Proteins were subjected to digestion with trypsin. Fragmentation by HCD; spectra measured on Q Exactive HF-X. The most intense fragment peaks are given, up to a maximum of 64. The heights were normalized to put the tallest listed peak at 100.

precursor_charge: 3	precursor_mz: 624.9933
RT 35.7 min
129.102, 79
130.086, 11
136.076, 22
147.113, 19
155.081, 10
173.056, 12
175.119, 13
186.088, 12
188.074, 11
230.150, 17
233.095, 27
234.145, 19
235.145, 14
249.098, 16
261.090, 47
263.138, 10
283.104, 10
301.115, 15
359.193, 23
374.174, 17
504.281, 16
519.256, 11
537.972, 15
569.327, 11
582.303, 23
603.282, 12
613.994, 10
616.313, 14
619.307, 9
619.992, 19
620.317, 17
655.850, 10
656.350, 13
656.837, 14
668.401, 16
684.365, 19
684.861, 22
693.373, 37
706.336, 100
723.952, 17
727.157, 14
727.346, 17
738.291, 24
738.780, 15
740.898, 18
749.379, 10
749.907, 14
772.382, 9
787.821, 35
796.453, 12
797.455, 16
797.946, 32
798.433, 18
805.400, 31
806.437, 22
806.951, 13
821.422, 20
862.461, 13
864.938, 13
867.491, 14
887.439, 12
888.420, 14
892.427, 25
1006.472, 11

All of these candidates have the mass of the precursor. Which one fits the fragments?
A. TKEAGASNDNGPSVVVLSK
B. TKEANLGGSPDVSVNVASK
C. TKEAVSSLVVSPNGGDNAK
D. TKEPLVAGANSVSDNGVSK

Answer D: TKEPLVAGANSVSDNGVSK.

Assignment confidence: almost certain
Interpreted peaks:
| m/z | ion |
|---|---|
| 147.11 | y1 |
| 234.15 | y2 |
| 504.28 | y5 |
| 619.31 | y6 |
| 706.34 | y7 |
| 805.40 | y8 |
| 892.43 | y9 |
| 1006.47 | y10 |
| 603.28 | y13++ |
| 230.15 | b2 |
| 359.19 | b3 |
| 569.33 | b5 |
| 668.40 | b6 |
| 796.45 | b8 |
| 867.49 | b9 |
| 129.10 | y1-H2O |
| 130.09 | y1-NH3 |
| 749.38 | y16-NH3++ |